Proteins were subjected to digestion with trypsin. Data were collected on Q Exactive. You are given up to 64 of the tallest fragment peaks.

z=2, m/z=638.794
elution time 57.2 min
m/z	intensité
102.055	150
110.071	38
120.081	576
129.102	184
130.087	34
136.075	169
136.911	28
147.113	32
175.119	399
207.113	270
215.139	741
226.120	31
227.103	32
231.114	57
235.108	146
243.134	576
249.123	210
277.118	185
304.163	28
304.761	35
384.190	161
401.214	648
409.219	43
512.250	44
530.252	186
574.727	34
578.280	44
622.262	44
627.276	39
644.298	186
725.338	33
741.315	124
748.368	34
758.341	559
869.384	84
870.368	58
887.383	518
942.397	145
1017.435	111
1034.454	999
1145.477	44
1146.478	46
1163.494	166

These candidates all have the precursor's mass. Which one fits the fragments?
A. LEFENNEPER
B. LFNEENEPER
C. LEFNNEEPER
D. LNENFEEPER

Answer A: LEFENNEPER.

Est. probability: 99%
Fragment ions: Imm-E (102.055), Imm-F (120.081), y1+ (175.119), a2+ (215.139), int(EP) (227.103), b2+ (243.134), int(EF-CO) (249.123), int(EF) (277.118), y2+ (304.163), y3-NH3+ (384.190), y3+ (401.214), y4-H2O+ (512.250), y4+ (530.252), y5-NH3+ (627.276), y5+ (644.298), y6-NH3+ (741.315), y6+ (758.341), y7-NH3+ (870.368), y7+ (887.383), y8-NH3+ (1017.435), y8+ (1034.454), y9-H2O+ (1145.477), y9-NH3+ (1146.478), y9+ (1163.494)